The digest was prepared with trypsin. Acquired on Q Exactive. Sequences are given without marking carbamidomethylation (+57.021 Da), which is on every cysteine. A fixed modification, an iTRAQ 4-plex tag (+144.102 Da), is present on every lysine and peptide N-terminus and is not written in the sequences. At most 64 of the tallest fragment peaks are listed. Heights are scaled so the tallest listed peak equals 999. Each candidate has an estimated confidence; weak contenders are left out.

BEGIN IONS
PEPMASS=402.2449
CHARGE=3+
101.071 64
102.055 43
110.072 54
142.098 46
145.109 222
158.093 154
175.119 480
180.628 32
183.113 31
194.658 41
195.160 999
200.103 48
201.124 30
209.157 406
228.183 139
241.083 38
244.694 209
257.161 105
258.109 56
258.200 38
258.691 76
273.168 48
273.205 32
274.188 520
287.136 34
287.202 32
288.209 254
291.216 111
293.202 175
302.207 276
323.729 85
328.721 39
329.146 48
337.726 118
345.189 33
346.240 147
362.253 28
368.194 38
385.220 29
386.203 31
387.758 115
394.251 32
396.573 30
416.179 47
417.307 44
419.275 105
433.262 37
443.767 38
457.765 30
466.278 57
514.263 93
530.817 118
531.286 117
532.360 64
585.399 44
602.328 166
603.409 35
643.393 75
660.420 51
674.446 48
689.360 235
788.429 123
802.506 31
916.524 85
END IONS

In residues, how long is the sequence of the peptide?
Number of residues: 8.

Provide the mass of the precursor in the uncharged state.
Neutral mass = 3 × (m/z − 1.00728) = 1203.713 Da.

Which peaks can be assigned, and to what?
175.119 y1
274.188 y2
531.286 y4
602.328 y5
689.360 y6
788.429 y7
417.307 b1
209.157 b1²⁺
258.691 b2²⁺
603.409 b3
302.207 b3²⁺
674.446 b4
337.726 b4²⁺
802.506 b5
466.278 b6²⁺
158.093 y1-NH3
257.161 y2-NH3
385.220 y3-H2O
386.203 y3-NH3
514.263 y4-NH3
585.399 b3-H2O
293.202 b3-H2O²⁺
328.721 b4-H2O²⁺
457.765 b6-NH3²⁺
396.573 precursor-NH3³⁺
200.103 internal-AQ
258.109 internal-QE
287.136 internal-SAQ
329.146 internal-AQE
416.179 internal-SAQE
101.071 Imm-Q
102.055 Imm-E
145.109 tag ion

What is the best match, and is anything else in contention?
KVSAQEVR
How sure: firm, 99%
Other contenders: none in contention